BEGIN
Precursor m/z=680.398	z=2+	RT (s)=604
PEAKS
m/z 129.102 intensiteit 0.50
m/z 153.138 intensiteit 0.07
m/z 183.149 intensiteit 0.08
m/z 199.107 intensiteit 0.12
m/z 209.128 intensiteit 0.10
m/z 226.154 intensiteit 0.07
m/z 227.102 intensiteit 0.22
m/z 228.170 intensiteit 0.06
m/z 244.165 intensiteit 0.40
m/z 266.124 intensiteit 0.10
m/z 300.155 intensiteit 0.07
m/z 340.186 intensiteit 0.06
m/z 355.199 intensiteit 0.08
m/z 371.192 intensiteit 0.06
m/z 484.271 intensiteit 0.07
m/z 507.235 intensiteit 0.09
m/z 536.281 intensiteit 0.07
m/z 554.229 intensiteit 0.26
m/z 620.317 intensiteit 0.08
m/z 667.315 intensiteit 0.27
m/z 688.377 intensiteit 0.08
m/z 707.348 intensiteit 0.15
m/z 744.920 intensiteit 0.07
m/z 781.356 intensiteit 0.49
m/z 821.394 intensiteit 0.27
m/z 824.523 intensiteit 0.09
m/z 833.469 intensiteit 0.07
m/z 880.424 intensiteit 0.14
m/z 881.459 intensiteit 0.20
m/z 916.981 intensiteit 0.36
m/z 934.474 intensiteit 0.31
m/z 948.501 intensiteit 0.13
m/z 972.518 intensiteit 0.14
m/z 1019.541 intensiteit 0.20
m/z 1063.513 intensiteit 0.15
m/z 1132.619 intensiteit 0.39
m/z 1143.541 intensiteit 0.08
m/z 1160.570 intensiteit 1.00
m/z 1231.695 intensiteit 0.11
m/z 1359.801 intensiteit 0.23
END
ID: KVLADLAIYEPK (0.99)
Modified residues: none
Explained intensity: 30%
Bond coverage: 7 of 11
Matched peaks:
y1-H2O: 129.102
y2: 244.165
y10: 1132.619
y9: 1019.541
y8: 948.501
y11: 1231.695
b8: 824.523
y3-H2O: 355.199
y7: 833.469
y2-H2O: 226.154
internal-LAD: 300.155
b2: 228.170
internal-ADLA: 371.192
Likely also present: HQSSNLNVPELNSINMSR, charge 3, m/z 680.67; its peaks: b2 266.124, y4 507.235, b5 554.229, y5 620.317, b6 667.315, y6 707.348, b7 781.356, y7 821.394, b8 880.424, y8 934.474, y9 1063.513, y10 1160.570

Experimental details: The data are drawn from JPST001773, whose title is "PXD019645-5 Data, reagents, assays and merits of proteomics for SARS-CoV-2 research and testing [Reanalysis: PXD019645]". Cleaved with trypsin. Note that the instrument was Orbitrap Fusion Lumos.